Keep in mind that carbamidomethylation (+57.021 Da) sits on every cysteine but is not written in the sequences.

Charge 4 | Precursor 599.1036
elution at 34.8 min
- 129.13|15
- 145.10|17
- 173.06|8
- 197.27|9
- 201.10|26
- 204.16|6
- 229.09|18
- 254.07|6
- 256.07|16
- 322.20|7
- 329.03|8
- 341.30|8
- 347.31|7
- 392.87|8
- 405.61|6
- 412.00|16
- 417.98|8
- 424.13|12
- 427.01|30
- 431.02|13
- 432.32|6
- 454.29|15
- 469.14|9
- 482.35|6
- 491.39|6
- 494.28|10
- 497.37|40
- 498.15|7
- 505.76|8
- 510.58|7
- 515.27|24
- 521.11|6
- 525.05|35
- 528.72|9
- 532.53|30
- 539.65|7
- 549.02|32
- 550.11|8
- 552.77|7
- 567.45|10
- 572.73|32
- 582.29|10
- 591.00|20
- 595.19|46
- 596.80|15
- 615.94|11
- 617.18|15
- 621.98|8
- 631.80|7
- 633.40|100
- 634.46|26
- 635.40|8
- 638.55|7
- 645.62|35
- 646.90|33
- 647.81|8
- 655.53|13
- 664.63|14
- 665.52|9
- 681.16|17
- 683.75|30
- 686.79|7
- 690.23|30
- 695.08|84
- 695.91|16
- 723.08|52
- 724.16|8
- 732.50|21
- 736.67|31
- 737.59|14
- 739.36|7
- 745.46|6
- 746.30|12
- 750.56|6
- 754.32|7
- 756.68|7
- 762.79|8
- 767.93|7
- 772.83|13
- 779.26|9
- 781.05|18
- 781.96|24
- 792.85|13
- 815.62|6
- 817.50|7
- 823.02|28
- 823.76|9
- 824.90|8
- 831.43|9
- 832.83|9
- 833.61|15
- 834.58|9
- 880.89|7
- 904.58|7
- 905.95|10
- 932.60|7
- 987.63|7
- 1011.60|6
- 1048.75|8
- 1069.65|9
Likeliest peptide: SRVGKKPVPVPSGVTATVTGQTVK - 99%
Mods: none
Molecular formula: C105H185N31O32
Theoretical neutral mass: 2392.3802 Da
Precursor mass error: +2.1 ppm
Share of listed intensity explained: 37%
Source protein: Large ribosomal subunit protein uL6 (rplF, A9W4S5)
Species: Methylorubrum extorquens
Residues the ladder does not order: S1-V8, P11-S12, G20-Q21, T22-K24
Assigned peaks: 347.31 is y3, 532.53 is y5, 633.40 is y6, 732.50 is y7, 833.61 is y8, 904.58 is y9, 723.08 is y15^2, 427.01 is b8^2, 1048.75 is b10, 525.05 is b10^2, 617.18 is b12^2, 645.62 is b13^2, 695.08 is b14^2, 745.46 is b15^2, 497.37 is b15^3, 781.05 is b16^2, 831.43 is b17^2, 129.13 is y1-18, 987.63 is y10-18, 638.55 is b6-18, 932.60 is b9-17, 634.46 is y6 13C

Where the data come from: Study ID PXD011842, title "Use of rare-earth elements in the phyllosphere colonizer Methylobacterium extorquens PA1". In terms of species, the sample is from Methylorubrum extorquens PA1. Experimental condition: strain: PA1; material: bacterial cells. The protease used was trypsin. Which instrument and fragmentation? Orbitrap Fusion and HCD. Fragment masses are of low resolution, good to about 0.5 m/z.